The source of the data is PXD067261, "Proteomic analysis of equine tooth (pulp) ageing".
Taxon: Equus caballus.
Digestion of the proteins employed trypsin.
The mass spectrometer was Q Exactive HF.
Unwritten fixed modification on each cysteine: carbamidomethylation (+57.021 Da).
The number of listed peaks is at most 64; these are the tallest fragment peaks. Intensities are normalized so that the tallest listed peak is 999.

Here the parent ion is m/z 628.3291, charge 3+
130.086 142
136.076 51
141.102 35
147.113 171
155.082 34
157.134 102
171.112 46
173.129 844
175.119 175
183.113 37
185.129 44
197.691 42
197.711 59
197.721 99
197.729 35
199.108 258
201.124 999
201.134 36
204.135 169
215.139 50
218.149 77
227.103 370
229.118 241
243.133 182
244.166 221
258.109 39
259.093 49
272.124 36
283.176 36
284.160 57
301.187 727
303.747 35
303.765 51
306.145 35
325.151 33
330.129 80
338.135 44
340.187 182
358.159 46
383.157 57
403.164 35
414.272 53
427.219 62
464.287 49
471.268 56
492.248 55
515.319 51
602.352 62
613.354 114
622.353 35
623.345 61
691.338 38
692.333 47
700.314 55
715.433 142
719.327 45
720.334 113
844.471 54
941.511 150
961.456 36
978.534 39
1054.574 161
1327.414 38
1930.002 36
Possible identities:
- DLEEAAALEPELSTLPGK (prob. 99%)
PTMs: none | Calculated mass: 1881.9571 Da | Error: +4.4 ppm | Organism: Equus caballus | Precursor neutral mass: 1881.965 Da | Order not fixed by the main ion series: D1-L2, E4-A7, L8-E9
Annotation:
y1-NH3: 130.086
y1: 147.113
a2: 201.124
y2: 204.135
b2: 229.118
internal EAA: 272.124
y3-H2O: 283.176
y3-NH3: 284.160
y3: 301.187
internal EEA: 330.129
internal LEP: 340.187
b3: 358.159
y4: 414.272
internal PELS: 427.219
y9++: 471.268
y5: 515.319
y6: 602.352
b7: 700.314
y7: 715.433
y8: 844.471